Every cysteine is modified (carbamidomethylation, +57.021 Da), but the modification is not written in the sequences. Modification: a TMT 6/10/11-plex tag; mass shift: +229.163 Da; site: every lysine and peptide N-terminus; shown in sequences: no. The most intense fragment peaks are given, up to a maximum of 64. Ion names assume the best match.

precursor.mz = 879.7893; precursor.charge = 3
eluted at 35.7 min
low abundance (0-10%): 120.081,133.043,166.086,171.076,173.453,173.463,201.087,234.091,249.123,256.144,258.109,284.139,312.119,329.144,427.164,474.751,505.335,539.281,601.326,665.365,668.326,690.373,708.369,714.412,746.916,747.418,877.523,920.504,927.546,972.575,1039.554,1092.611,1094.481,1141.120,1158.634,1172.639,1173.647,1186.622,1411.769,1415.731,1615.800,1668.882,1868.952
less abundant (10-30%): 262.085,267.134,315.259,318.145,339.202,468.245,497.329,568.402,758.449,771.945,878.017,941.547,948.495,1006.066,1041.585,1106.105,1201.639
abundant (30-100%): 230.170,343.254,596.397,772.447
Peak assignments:
- 166.086: y1 +F
- 267.134: y2 +T
- 427.164: y3 +C
- 1094.481: y9
- 343.254: b1 +I
- 497.329: b3 +PG
- 596.397: b4 +V
- 1039.554: b7 +PWC
- 1186.622: b8 +F
- 772.447: b9++ +K
- 877.523: b11++ +PL
- 941.547: b12++ +Q
- 1006.066: b13++ +E
- 1041.585: b14++ +A
- 1106.105: b15++ +E
- 249.123: y2-H2O
- 315.259: a1
- 568.402: a4
- 1158.634: a8
- 201.087: int. EA
- 234.091: int. CT-CO
- 256.144: int. PW-CO
- 258.109: int. QE
- 262.085: int. CT
- 284.139: int. PW
- 329.144: int. QEA
- 339.202: int. PLQ
- 468.245: int. PLQE
- 505.335: int. FK
- 539.281: int. PLQEA
- 665.365: int. CFK
- 668.326: int. PLQEAE
- 948.495: int. PWCFK
- 120.081: immonium F
- 133.043: immonium C(cam)
- 230.170: intact tag
Peptide: IPGVPWCFKPLQEAECTF
Assignment confidence: 0.99
Other possibilities: none found
Theoretical neutral mass: 2636.3537 Da; Explained intensity: 76%; Bonds covered: 13 of 17; Protein's organism: Homo sapiens; Measured neutral mass: 2636.346 Da; Order not shown by the fragments: P2-G3, P5-C7, P10-L11

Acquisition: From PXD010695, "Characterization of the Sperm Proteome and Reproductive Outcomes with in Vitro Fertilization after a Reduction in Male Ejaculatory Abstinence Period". The sample derives from Homo sapiens. Experimental condition: material: sperm from semen; clinical group: normal. Proteins were proteolysed with trypsin. Spectra were recorded on Orbitrap Fusion using HCD fragmentation.